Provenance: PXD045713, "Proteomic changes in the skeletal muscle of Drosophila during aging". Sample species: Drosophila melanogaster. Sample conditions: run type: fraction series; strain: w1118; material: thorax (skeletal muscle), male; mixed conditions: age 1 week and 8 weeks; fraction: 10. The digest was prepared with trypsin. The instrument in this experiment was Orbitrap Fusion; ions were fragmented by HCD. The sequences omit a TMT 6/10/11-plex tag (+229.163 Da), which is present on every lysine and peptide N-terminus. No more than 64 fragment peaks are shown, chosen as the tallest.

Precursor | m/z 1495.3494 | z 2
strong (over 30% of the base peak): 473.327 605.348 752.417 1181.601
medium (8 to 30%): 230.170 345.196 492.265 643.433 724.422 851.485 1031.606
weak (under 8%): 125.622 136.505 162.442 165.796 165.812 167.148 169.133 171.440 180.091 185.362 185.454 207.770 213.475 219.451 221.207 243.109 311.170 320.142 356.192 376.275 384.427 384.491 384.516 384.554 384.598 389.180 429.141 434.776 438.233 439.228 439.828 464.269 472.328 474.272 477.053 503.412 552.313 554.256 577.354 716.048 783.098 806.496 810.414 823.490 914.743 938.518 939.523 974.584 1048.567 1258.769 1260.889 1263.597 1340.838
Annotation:
y1	376.275
y2	473.327
y4	643.433
y5	806.496
y7	974.584
y8	1031.606
b1	345.196
b2	492.265
b3	605.348
b4	752.417
b5	851.485
b6	938.518
b8	1181.601
b7-H2O	1048.567
a2	464.269
a3	577.354
a4	724.422
a5	823.490
internal-NQ	243.109
internal-PVN	311.170
internal-NQL	356.192
internal-GPAY	389.180
internal-PVNQ	439.228
internal-PVNQL	552.313
whole tag	230.170
Ranking:
* DFLFVSQDPVNQLLLGPAYGIPK 99%
Chemical formula: C136[13C]8H223N29[15N]2O37; Theoretical neutral mass: 2988.6730 Da; Intensity explained: 82%; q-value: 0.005; Species: Drosophila melanogaster; Observed mass: 2988.684 Da